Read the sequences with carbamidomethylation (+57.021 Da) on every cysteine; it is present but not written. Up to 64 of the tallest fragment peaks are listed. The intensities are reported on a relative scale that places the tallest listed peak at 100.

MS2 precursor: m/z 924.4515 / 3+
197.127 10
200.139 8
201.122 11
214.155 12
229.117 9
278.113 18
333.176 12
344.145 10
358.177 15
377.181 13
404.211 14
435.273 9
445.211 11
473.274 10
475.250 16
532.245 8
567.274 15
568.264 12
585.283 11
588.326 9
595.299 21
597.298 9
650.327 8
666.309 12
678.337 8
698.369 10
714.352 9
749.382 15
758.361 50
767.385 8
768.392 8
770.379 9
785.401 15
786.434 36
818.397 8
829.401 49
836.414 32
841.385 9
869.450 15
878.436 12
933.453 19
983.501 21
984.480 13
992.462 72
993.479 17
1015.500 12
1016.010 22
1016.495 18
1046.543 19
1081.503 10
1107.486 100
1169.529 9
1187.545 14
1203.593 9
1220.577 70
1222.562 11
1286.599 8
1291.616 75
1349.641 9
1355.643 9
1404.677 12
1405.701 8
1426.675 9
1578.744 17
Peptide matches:
- AKFSSDLSPLM(ox)SSLALDYAYCIFR, 0.99
Modifications: oxidation on M11
Monoisotopic mass: 2770.3346 Da
Matched intensity: 57%
Backbone bonds with an ion: 15 of 23
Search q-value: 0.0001
Protein match: Nephrocystin 3-like N-terminal domain-containing protein (ASPBRDRAFT_162737, A0A1L9U5M6)
Protein positions: 1144-1167
Order not shown by the fragments: A1-K2, F3-L7, I22-R24
Marked peaks: 435.273 y_3 | 595.299 y_4 | 758.361 y_5 | 829.401 y_6 | 992.462 y_7 | 1107.486 y_8 | 1220.577 y_9 | 1291.616 y_10 | 1404.677 y_11 | 1578.744 y_13 | 1286.599 y_22++ | 200.139 b_2 | 749.382 b_7 | 836.414 b_8 | 933.453 b_9 | 1046.543 b_10 | 597.298 b_11++ | 818.397 b_8-H2O | 1349.641 b_13-H2O | 767.385 b_15-H2O++ | 201.122 internal-LS | 229.117 internal-DL | 358.177 internal-PLM(ox) | 445.211 internal-SPLM(ox) | 532.245 internal-PLM(ox)SS

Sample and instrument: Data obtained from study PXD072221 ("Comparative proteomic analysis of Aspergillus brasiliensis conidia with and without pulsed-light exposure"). The sample was taken from Aspergillus brasiliensis CBS 101740. Recorded for this sample: strain: CBS 101740; material: conidia; treatment: untreated control; dose: 0 J/cm2. The proteins were cleaved with trypsin. Acquisition was done on Q Exactive HF.